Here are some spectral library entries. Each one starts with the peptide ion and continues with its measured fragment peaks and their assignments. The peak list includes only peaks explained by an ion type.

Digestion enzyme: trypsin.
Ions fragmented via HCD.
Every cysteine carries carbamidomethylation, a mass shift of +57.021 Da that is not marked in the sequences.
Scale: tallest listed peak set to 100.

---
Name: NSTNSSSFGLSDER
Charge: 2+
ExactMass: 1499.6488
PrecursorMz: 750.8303
masses: [120.081, 174.087, 175.119, 202.082, 304.162, 676.327, 823.401, 910.428, 997.457, 1084.490, 1198.529, 1299.581]
heights: [21, 40, 80, 32, 100, 69, 34, 30, 38, 37, 28, 25]
assignment: ["immonium F", "a2", "y1", "b2", "y2", "y6", "y7", "y8", "y9", "y10", "y11", "y12"]
Certainty: 99%

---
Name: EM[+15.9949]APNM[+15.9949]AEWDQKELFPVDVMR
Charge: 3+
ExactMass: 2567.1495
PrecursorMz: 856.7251
masses: [120.081, 159.092, 175.119, 212.103, 213.087, 259.075, 277.085, 284.124, 314.171, 330.112, 348.123, 358.691, 359.138, 405.228, 411.224, 430.174, 520.255, 541.207, 559.217, 688.243, 716.376, 863.444, 931.959, 976.530, 1079.027, 1105.571, 1111.025, 1233.673, 1361.724, 1476.757]
heights: [9, 19, 14, 16, 12, 54, 27, 7, 9, 21, 13, 10, 10, 23, 8, 13, 10, 6, 13, 8, 100, 45, 6, 26, 11, 22, 9, 7, 8, 6]
assignment: ["immonium F", "immonium W", "y1", "int. PN", "b2-CH4SO", "b2-H2O", "b2", "b3-CH4SO", "int. VDV", "b3-H2O", "b3", "y6^2", "int. PNM[+15.9949]", "y3", "int. PVDV", "int. WDQ", "y4", "b5-H2O", "b5", "b6-H2O", "y6", "y7", "y15^2", "y8", "y18-CH4SO^2", "y9", "y18^2", "y10", "y11", "y12"]
Certainty: 99%

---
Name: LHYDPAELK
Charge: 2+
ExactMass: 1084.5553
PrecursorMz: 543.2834
masses: [102.056, 110.072, 129.103, 130.087, 136.076, 147.113, 223.156, 251.151, 260.197, 298.141, 371.230, 389.241, 411.225, 413.169, 414.216, 416.157, 486.743, 529.242, 557.330, 672.357, 826.371, 835.420]
heights: [5, 72, 79, 20, 20, 40, 34, 100, 34, 28, 5, 6, 12, 6, 5, 14, 5, 18, 69, 13, 7, 20]
assignment: ["immonium E", "immonium H", "y1-H2O", "y1-NH3", "immonium Y", "y1", "a2", "b2", "y2", "int. PAE", "y3-H2O", "y3", "int. PAEL", "int. DPAE", "b3", "int. HYD", "y8^2", "b4", "y5", "y6", "b7", "y7"]
Certainty: 99%